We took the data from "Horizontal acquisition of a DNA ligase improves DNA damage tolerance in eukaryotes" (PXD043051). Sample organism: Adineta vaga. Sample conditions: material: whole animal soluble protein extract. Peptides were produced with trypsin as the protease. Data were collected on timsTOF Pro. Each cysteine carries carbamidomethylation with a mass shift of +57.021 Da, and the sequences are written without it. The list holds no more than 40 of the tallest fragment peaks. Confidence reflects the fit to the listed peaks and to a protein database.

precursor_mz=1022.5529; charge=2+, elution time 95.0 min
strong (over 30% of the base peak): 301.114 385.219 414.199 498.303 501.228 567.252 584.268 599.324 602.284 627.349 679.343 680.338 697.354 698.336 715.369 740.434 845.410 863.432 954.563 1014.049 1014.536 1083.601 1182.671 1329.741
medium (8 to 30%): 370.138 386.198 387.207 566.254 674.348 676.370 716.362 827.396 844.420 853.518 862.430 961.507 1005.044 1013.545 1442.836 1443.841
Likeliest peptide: GENLSTLFVETLLELHTK (confident)
Formula: C92H150N22O30
Calculated monoisotopic mass: 2043.0888 Da
Mass error: +1.2 ppm
Share of listed intensity explained: 74%
Backbone bonds with an ion: 13 of 17
Observed mass: 2043.091 Da
Peak identities: 1182.671 = y10; 1083.601 = y9; 1329.741 = y11; 697.354 = b7-H2O; 584.268 = b6-H2O; 740.434 = y6; 414.199 = b4; 602.284 = b6; 385.219 = y3; 715.369 = b7; 627.349 = y5; 1014.049 = precursor-NH3++; 954.563 = y8; 698.336 = b7-NH3; 498.303 = y4; 301.114 = b3; 501.228 = b5; 845.410 = b8-NH3; 853.518 = y7; 862.430 = b8; 844.420 = b8-H2O; 1443.841 = y12 iso1; 961.507 = b9; 1013.545 = precursor-H2O++; 1442.836 = y12